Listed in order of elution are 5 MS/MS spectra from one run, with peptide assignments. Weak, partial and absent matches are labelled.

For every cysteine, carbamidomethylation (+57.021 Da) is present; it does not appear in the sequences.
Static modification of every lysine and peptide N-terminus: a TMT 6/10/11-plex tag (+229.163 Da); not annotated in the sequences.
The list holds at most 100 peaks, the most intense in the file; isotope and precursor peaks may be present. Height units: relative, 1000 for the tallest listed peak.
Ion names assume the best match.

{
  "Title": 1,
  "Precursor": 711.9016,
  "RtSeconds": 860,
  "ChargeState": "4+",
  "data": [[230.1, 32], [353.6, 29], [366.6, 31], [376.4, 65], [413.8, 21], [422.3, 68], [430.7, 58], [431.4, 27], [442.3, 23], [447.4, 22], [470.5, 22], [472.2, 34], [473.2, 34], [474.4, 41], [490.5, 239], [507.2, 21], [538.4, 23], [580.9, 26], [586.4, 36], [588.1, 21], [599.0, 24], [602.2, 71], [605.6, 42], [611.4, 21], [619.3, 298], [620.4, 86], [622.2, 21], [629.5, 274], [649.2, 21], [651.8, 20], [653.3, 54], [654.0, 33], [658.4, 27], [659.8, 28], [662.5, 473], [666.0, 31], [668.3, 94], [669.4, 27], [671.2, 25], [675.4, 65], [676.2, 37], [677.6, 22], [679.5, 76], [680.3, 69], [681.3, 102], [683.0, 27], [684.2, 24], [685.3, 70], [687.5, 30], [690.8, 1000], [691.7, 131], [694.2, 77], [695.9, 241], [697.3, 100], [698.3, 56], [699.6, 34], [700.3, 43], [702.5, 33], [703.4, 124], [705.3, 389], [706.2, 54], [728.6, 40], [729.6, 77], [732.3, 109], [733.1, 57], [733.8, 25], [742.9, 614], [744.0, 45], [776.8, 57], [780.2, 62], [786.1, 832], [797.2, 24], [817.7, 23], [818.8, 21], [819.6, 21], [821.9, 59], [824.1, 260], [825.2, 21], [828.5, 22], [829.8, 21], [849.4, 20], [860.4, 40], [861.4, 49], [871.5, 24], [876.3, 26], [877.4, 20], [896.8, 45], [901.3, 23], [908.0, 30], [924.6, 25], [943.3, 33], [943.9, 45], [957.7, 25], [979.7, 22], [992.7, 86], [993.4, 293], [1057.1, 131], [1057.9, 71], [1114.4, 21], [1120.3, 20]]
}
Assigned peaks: none made
Best match: no reliable match
Precursor neutral mass: 2843.577 Da

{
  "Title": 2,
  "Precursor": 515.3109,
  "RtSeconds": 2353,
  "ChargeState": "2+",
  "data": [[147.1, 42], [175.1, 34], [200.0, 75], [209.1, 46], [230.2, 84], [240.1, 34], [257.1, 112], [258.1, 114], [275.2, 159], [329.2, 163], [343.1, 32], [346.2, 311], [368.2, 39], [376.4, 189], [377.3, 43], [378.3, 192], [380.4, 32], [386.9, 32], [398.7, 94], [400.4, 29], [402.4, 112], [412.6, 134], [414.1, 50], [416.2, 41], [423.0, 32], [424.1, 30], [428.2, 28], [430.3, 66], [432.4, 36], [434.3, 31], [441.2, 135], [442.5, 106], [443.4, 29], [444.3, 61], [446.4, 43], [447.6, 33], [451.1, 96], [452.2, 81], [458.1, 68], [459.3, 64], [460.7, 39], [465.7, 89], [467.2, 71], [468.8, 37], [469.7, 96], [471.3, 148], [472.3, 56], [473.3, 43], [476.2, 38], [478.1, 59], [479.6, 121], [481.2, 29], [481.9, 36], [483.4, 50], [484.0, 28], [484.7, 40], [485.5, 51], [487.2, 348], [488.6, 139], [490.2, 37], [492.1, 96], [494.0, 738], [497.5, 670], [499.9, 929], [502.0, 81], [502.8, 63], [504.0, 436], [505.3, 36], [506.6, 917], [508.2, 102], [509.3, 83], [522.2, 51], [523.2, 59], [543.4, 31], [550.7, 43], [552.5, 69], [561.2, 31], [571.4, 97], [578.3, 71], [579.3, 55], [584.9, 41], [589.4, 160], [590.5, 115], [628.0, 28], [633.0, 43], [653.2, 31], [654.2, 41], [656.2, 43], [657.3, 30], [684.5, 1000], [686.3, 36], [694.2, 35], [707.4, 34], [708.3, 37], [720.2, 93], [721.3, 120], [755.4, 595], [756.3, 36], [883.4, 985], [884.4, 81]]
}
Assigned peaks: none made
Best match: no confident match
Precursor neutral mass: 1028.607 Da

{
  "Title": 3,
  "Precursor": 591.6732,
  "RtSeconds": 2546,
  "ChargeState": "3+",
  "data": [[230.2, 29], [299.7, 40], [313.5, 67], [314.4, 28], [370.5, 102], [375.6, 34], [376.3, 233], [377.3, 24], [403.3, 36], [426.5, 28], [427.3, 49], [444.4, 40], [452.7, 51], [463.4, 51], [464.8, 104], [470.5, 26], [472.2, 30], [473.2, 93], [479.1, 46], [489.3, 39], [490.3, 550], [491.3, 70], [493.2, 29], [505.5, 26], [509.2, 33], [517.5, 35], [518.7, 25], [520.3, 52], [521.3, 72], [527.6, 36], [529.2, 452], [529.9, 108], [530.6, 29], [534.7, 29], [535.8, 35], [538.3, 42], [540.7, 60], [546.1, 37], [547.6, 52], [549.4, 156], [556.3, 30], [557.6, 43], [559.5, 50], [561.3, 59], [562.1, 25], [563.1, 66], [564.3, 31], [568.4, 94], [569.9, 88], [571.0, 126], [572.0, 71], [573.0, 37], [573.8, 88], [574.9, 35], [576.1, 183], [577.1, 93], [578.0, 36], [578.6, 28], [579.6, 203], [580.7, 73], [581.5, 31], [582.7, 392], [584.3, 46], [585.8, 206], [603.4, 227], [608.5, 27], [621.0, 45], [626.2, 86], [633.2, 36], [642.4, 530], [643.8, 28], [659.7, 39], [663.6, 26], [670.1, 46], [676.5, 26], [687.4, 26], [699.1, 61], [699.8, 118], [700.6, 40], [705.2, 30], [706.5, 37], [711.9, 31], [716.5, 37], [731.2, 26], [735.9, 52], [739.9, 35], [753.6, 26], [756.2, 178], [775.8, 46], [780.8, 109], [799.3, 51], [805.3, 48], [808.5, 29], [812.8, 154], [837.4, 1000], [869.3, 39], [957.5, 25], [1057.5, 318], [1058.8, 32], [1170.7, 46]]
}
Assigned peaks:
ion	m/z
y(1)	376.3
y(2)	490.3
y(3)	603.4
y(4)	716.5
b(2)	444.4
b(6)^2+	464.8
b(7)	1057.5
b(7)^2+	529.2
b(8)	1170.7
b(9)^2+	642.4
b(10)^2+	699.8
y(2)-17	473.2
y(1) isotope	377.3
y(2) isotope	491.3
Best match: LTPEEEEILNK (very likely, 95%)
Formula: C73[13C]8H135N15[15N]2O26; Monoisotopic mass: 1771.9973 Da; Matched intensity: 32%; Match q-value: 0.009; Precursor neutral mass: 1771.998 Da

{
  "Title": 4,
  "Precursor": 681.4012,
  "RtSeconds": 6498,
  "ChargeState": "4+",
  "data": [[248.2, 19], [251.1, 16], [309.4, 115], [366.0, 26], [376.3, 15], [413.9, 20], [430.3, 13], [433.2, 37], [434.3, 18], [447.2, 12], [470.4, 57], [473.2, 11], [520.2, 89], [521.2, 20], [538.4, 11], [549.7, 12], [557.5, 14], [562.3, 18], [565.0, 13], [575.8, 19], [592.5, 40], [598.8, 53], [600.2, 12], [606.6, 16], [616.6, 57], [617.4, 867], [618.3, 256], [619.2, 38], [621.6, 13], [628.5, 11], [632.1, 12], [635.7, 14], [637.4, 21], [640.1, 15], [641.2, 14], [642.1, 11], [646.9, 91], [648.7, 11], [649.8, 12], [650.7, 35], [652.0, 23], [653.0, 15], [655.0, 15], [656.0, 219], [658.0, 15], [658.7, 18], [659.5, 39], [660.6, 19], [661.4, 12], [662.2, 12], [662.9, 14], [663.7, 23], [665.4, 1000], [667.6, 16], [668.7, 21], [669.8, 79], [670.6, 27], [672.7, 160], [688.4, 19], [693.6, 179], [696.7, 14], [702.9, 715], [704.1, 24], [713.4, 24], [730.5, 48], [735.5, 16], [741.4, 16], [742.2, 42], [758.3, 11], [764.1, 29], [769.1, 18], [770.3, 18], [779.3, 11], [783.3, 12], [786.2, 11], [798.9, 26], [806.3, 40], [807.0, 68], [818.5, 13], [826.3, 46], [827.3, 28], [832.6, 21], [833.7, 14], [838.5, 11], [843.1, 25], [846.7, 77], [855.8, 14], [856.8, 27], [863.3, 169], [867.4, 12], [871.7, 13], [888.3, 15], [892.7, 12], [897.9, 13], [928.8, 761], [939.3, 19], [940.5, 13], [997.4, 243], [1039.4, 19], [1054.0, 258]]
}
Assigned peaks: none made
Best match: no peptide assigned
Precursor neutral mass: 2721.576 Da

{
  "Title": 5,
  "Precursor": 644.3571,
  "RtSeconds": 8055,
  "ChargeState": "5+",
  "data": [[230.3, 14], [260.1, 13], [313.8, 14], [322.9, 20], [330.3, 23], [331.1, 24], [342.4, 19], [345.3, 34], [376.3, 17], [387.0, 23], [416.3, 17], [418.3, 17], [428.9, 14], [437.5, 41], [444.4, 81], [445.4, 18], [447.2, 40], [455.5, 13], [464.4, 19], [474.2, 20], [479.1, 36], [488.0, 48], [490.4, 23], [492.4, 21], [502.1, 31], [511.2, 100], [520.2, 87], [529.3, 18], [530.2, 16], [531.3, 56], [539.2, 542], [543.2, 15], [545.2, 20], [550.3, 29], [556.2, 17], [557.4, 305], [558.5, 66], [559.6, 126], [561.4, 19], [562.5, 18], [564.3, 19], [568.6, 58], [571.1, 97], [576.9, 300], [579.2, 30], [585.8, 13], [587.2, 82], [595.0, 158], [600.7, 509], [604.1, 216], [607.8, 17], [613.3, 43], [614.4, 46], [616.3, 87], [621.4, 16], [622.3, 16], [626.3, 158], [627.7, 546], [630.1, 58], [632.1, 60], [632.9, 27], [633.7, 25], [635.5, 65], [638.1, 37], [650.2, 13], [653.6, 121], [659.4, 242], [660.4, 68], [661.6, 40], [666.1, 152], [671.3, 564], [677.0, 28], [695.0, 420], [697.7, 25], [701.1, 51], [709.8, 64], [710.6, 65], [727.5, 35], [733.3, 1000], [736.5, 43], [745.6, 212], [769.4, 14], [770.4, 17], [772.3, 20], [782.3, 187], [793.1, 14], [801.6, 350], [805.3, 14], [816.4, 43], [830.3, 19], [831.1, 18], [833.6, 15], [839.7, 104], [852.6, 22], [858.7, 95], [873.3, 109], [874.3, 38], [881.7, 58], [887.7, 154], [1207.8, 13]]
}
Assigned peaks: none made
Best match: unassigned
Precursor neutral mass: 3216.749 Da

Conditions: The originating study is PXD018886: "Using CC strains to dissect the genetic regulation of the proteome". Biological source: Mus musculus. Liver proteomes from male and female mice of 58 Collaborative Cross inbred strains were profiled to study genetic and sex regulation of protein abundance and map protein QTLs. Samples were multiplexed in twelve TMT11plex sets with a pooled reference channel, each fractionated before LC-MS/MS. Sample details: material: liver; strain: Collaborative Cross inbred strains (mixed); mixed: 10 Collaborative Cross mice of both sexes plus pooled reference channel. The sample was digested using trypsin. Data were collected with CID fragmentation on Orbitrap Fusion Lumos. The fragment scans are low resolution (about ±0.5 m/z).